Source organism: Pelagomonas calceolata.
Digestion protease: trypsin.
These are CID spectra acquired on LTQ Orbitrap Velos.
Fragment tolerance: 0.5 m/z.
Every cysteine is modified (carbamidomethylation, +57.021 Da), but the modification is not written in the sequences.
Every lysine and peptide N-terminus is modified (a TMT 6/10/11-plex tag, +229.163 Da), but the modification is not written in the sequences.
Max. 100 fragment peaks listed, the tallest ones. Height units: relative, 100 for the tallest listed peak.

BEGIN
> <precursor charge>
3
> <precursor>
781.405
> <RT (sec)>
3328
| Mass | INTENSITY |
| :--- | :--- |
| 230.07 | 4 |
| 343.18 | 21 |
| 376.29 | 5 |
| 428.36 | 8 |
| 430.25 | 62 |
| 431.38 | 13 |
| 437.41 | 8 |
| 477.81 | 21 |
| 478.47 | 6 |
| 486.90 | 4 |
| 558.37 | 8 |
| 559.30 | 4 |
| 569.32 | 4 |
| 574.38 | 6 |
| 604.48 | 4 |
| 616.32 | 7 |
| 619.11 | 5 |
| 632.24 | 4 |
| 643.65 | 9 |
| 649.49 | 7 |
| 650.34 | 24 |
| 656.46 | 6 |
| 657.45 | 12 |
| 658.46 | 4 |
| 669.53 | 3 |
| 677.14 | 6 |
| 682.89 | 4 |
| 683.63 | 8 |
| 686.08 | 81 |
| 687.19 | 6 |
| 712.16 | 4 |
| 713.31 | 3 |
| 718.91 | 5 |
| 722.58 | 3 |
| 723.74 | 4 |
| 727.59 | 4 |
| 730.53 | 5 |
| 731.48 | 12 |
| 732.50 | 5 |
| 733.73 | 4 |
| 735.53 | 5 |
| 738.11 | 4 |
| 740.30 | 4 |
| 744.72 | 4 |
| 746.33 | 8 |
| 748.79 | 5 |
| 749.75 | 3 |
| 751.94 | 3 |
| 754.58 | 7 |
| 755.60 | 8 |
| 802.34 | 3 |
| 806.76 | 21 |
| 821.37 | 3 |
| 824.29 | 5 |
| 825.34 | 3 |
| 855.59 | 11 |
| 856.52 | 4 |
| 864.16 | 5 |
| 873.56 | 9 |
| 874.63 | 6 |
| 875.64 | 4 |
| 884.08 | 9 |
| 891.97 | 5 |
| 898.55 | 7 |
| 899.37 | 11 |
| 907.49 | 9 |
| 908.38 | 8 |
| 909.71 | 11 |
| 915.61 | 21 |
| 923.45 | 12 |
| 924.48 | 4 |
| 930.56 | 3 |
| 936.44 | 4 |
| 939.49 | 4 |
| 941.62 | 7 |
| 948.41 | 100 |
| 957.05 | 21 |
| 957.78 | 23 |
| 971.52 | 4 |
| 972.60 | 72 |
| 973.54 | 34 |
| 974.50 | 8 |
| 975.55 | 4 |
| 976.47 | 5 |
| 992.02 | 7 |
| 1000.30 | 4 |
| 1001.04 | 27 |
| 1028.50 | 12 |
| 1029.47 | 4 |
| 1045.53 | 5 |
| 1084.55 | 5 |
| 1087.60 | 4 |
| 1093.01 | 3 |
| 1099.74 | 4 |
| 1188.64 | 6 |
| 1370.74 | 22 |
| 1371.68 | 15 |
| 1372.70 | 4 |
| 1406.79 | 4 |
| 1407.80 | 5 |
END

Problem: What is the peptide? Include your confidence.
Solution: IGASVDTVPDLDQADSVSPAR
How sure: 99%

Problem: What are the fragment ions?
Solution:
- y3 or b1, 343.18
- y4, 430.25
- y4 13C, 431.38
- b4, 558.37
- y6, 616.32
- b5, 657.45
- b5 13C, 658.46
- y13++, 686.08
- y7, 731.48
- y7 13C, 732.50
- y14++, 735.53
- y8, 802.34
- b14++, 806.76
- b7, 873.56
- b7 13C, 874.63
- y17-H2O++, 884.08
- b16++, 907.49
- y9, 930.56
- y18++, 936.44
- b17-H2O++, 948.41
- b17++, 957.05
- b8, 972.60
- b8 13C, 973.54
- y10-NH3, 1028.50
- y10-NH3 13C, 1029.47
- y10, 1045.53
- y13, 1370.74
- y13 13C, 1371.68

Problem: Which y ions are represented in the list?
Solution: y4, y6, y7, y8, y9, y10, y13, y14 and y18.